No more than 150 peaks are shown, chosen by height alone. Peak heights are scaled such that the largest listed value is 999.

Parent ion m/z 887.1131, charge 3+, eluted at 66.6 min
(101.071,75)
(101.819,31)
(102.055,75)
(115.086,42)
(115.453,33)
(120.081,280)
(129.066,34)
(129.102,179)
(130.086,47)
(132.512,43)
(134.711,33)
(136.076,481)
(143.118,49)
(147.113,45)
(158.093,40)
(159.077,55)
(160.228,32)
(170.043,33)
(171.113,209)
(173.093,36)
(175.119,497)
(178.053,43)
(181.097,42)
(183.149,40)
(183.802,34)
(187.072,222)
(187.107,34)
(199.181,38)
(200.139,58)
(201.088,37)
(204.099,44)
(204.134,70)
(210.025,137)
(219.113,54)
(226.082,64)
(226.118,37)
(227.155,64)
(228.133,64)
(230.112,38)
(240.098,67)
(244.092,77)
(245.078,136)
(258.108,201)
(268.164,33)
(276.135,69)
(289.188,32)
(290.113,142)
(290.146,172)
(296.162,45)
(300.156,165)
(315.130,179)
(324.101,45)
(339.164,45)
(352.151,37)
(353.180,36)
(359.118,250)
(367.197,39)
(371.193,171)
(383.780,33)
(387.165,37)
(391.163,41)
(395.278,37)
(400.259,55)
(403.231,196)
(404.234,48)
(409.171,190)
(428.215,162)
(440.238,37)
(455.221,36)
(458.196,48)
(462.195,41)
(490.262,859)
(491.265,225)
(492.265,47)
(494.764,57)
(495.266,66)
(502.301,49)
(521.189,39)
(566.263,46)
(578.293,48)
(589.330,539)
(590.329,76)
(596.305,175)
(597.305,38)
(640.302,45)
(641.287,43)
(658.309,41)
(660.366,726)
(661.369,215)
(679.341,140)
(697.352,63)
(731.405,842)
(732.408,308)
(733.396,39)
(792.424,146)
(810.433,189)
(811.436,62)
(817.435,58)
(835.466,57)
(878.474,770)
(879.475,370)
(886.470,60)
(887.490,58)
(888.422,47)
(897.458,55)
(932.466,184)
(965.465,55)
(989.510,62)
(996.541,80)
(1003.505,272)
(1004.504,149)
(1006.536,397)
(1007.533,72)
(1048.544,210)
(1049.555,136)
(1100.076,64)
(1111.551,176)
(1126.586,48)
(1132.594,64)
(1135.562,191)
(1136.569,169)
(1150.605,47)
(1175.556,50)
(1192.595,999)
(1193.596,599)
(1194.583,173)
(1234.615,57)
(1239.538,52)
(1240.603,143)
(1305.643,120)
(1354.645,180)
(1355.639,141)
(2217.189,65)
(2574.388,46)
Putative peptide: LGEAGPATLSVDENIGEQFAAVSIDR
Conf.: 99%
Elemental formula: C114H183N31O42
Calculated mass: 2658.3137 Da
Mass error: +1.4 ppm
Share of listed intensity explained: 73%
Cleavages seen: 23 of 25
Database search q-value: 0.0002
Species: Felis catus
Precursor neutral mass: 2658.317 Da
Order taken from the database: L1-G2, P6-A7
Peak assignments: 175.119 is y1, 290.146 is y2, 403.231 is y3, 490.262 is y4, 589.330 is y5, 660.366 is y6, 731.405 is y7, 878.474 is y8, 1006.536 is y9, 1135.562 is y10, 1192.595 is y11, 171.113 is b2, 300.156 is b3, 371.193 is b4, 428.215 is b5, 596.305 is b7, 697.352 is b8, 810.433 is b9, 897.458 is b10, 996.541 is b11, 1111.551 is b12, 1240.603 is b13, 1354.645 is b14, 158.093 is y1-NH3, 989.510 is y9-NH3, 494.764 is y9-H2O++, 1175.556 is y11-NH3, 353.180 is b4-H2O, 578.293 is b7-H2O, 679.341 is b8-H2O, 792.424 is b9-H2O, 143.118 is a2, 129.066 is internal AG, 159.077 is internal GE-CO, 173.093 is internal AT, 187.072 is internal GE, 187.107 is internal SV, 200.139 is internal NI-CO, 201.088 is internal EA, 219.113 is internal FA, 226.082 is internal EN-H2O, 226.118 is internal AGP, 228.133 is internal NI, 230.112 is internal EQ-CO, 240.098 is internal EQ-H2O, 244.092 is internal EN, 245.078 is internal DE, 258.108 is internal EQ, 276.135 is internal QF, 315.130 is internal GEQ, 359.118 is internal DEN, 462.195 is internal GEQF, 101.071 is Imm-Q, 102.055 is Imm-E, 120.081 is Imm-F, 404.234 is y3 13C, 491.265 is y4 13C, 492.265 is y4 13C2, 495.266 is y9-H2O++ 13C, 590.329 is y5 13C, 597.305 is b7 13C, 661.369 is y6 13C, 732.408 is y7 13C, 811.436 is b9 13C, 879.475 is y8 13C, 1007.533 is y9 13C, 1136.569 is y10 13C, 1193.596 is y11 13C, 1355.639 is b14 13C

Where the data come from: Species sampled: Felis catus. The sample: strain: domestic short hair; material: kidney; health: AA amyloidosis with renal failure; setting: animal shelter. Proteolytic enzyme: trypsin. Note that the data were acquired on Q Exactive with HCD fragmentation.